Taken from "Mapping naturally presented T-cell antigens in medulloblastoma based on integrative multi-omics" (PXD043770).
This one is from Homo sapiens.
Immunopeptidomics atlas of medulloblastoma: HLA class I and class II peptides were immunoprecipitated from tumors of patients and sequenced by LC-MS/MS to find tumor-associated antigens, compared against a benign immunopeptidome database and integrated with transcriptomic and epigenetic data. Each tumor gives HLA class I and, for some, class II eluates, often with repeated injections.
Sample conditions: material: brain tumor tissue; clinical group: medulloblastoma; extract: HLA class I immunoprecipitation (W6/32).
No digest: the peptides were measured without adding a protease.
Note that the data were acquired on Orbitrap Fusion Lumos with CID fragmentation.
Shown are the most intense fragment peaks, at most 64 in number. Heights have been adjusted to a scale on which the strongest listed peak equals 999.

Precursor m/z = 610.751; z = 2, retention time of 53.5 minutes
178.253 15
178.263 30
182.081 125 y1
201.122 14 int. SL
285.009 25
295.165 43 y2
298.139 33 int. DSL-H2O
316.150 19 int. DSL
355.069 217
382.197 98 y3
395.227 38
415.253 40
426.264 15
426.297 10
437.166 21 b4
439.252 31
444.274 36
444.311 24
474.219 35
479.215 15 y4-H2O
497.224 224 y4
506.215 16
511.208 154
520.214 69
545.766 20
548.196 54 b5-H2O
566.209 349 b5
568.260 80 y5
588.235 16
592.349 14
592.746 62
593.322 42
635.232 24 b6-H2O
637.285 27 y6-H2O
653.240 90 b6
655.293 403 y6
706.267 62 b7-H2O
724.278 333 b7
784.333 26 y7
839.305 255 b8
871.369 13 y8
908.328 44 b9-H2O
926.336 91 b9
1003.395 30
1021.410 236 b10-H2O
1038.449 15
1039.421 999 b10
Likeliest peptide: FSDSESADSLY
Certainty: 99%
Elemental formula: C52H73N11O23
Intensity explained: 79%
Cleavages seen: 8 of 10
Protein match: Regulator of cell cycle RGCC (RGCC, Q9H4X1)
Position in protein: 74-84
Organism: Homo sapiens
Stretches of unproven order: F1-D3